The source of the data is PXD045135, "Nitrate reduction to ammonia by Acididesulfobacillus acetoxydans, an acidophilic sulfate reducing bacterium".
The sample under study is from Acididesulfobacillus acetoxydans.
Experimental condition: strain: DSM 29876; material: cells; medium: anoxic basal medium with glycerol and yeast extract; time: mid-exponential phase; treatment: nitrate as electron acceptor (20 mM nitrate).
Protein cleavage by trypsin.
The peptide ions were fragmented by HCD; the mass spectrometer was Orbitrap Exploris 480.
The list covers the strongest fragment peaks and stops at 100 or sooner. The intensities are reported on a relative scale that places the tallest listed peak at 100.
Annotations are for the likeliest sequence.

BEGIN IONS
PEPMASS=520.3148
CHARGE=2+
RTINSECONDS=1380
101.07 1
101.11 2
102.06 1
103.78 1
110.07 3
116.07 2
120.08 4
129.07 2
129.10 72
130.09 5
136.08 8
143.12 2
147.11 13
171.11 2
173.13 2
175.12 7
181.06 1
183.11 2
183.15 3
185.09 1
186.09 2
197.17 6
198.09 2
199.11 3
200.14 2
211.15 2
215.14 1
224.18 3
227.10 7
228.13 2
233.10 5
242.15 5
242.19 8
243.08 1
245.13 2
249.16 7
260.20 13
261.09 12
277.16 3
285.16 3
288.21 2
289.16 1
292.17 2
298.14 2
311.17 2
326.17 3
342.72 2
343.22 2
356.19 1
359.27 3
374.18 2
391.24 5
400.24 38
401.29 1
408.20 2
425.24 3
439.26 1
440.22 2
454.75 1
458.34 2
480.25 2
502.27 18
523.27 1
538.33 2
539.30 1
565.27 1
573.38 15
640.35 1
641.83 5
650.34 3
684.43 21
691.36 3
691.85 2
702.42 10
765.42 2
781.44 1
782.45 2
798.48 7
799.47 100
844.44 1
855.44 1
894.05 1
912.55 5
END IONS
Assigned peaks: 147.11 [y1 +K], 260.20 [y2 +L], 359.27 [y3 +V], 458.34 [y4 +V], 684.43 [y6 +PE], 342.72 [y6++], 798.48 [y7 +N], 129.07 [b2 +AG], 242.15 [b3 +L], 356.19 [b4 +N], 129.10 [y1-H2O], 130.09 [y1-NH3], 242.19 [y2-H2O], 781.44 [y7-NH3], 565.27 [b6-NH3], 101.07 [a2], 101.11 [imm(K)], 102.06 [imm(E)]
Plausible peptides:
* AGLNPEVVLK [firm]
Mods: none
Chemical formula: C47H82N12O14
Backbone bonds with an ion: 7 of 9
Protein: 2-hydroxy-3-oxopropionate reductase (DEACI_1128, A0A8S0Y2A9)
Residues: 201-210
Organism: Acididesulfobacillus acetoxydans